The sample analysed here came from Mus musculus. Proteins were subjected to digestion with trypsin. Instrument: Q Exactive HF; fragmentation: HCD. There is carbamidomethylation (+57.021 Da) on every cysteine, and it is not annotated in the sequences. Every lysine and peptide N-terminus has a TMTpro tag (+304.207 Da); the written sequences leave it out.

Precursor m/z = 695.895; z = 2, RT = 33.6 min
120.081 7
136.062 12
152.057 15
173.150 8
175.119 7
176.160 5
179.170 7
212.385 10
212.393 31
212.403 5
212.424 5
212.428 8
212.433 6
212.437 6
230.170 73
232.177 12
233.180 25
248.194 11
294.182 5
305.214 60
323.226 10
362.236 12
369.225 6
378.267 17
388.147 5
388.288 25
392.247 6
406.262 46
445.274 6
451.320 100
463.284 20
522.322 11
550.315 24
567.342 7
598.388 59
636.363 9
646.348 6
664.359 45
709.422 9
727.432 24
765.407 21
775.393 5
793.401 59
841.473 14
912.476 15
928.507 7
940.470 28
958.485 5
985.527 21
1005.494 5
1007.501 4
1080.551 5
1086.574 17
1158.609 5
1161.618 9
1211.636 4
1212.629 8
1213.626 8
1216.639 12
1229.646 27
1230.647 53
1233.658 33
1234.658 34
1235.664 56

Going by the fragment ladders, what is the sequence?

At charge 2+, a precursor m/z of 695.895 gives a neutral mass of 1389.775 Da.

y ladder, read from the C-terminal end, beginning with water plus a proton (19.018):
y1 451.320: +432.302 = K(+304.21)
y2 598.388: +147.068 = F
y3 727.432: +129.044 = E
y4 841.473: +114.041 = N
y5 928.507: +87.034 = S
y6 985.527: +57.020 = G
End of the y ladder to MH+: 405.26 = T with the terminal +304.21

b ions in order from the N-terminus, measured from a proton (1.007):
b1 406.262: +405.255 = T with the terminal +304.21
b2 463.284: +57.022 = G
b3 550.315: +87.031 = S
b4 664.359: +114.044 = N
b5 793.401: +129.042 = E
b6 940.470: +147.069 = F
How far from the last b ion to MH+ minus water? 432.30 = K(+304.21)

We match the spectrum to TGSNEFK, calculated mass 1389.775 Da.

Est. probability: 99%
Fragment assignments: 120.081: F immonium; 305.214: cleaved tag; 378.267: a1; 388.147: GSNE internal; 406.262: b1; 445.274: b2-H2O; 451.320: y1; 463.284: b2; 522.322: a3; 550.315: b3; 598.388: y2; 636.363: a4; 646.348: b4-H2O; 664.359: b4; 709.422: y3-H2O; 727.432: y3; 765.407: a5; 775.393: b5-H2O; 793.401: b5; 841.473: y4; 912.476: a6; 928.507: y5; 940.470: b6; 985.527: y6